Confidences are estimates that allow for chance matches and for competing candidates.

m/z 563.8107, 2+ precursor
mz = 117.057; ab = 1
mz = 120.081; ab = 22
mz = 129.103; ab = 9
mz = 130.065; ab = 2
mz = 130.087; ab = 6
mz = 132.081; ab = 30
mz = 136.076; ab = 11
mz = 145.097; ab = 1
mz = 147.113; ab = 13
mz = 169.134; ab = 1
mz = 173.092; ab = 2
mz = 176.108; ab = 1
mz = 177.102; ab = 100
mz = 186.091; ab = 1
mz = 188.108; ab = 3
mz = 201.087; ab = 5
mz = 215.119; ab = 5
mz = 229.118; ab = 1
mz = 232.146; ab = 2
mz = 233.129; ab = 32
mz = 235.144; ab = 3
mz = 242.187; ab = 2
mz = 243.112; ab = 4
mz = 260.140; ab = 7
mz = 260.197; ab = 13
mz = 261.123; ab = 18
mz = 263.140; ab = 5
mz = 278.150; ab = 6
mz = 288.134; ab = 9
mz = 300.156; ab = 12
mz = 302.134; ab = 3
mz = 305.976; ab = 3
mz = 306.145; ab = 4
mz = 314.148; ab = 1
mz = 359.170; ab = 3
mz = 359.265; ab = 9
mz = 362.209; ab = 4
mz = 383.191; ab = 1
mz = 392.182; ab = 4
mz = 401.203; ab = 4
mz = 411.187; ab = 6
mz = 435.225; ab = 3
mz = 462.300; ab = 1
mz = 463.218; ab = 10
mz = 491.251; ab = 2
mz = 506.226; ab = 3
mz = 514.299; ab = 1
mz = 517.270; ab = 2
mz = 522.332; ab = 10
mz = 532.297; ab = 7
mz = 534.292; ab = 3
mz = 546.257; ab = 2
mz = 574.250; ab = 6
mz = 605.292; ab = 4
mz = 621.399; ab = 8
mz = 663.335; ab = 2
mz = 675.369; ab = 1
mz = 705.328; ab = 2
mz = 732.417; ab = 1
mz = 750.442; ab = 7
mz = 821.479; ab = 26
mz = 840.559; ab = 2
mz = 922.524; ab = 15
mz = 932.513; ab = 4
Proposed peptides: {"[+57.0215]-FTAEVYVLK": "85%", "something else": "15%"}
Molecular formula: C54H83N11O15
Monoisotopic mass: 1125.6070 Da
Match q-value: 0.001
Taxon: Clostridioides difficile
Neutral mass: 1125.607 Da
Order not fixed by the main ion series: none
Assignments: a1 (177.102); y7 (821.479); imm F (120.081); y8 (922.524); y2 (260.197); y1 (147.113); internal AEV (300.156); imm Y (136.076); internal AEVY (463.218); y4 (522.332); y1-18 (129.103); y3 (359.265); b2-18 (288.134); y5 (621.399); y6 (750.442); y1-17 (130.087); a2 (278.150); internal AE (201.087); internal VY (263.140); b2 (306.145); b5 (605.292); internal TAEV (401.203); internal EVY (392.182); internal VYV (362.209); internal VY-28 (235.144); b3-18 (359.170); b4 (506.226); internal TAE (302.134); y2-18 (242.187); internal EVYV (491.251); internal TA (173.092); internal EV (229.118); internal TA-28 (145.097)

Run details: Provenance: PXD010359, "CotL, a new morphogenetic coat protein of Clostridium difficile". Species: Clostridioides difficile 630. Proteins were proteolysed with trypsin. For these measurements the instrument was Q Exactive HF and fragmentation was done by HCD.